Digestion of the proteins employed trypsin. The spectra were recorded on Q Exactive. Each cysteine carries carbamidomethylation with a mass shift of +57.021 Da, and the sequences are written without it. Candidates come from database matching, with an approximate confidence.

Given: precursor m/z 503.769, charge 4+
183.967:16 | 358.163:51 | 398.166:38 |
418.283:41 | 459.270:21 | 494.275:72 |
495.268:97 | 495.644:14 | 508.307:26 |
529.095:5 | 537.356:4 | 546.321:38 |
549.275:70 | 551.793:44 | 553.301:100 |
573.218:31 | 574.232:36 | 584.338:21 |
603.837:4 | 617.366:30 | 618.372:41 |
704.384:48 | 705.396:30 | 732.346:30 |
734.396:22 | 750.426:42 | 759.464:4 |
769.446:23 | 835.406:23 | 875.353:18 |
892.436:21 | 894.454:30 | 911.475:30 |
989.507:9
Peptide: EVRPALEDLPGMSAEAAKK - 90%
Elemental formula: C86H146N24O29S
Monoisotopic mass: 2011.0408 Da
Explained intensity: 26%
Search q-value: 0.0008
From protein: Flagellar associated protein (CHLRE_14g614850v5, A0A2K3CXH6)
Protein positions: 1668-1686
Species: Chlamydomonas reinhardtii
Precursor neutral mass: 2011.047 Da
Order not fixed by the main ion series: E1-A5, L6-D8, P10-M12, E15-K19
Peak assignments: 546.321: y5; 617.366: y6 +A; 704.384: y7 +S; 989.507: y10 +PGM; 551.793: y11²⁺ +L; 553.301: b5; 892.436: b8-H2O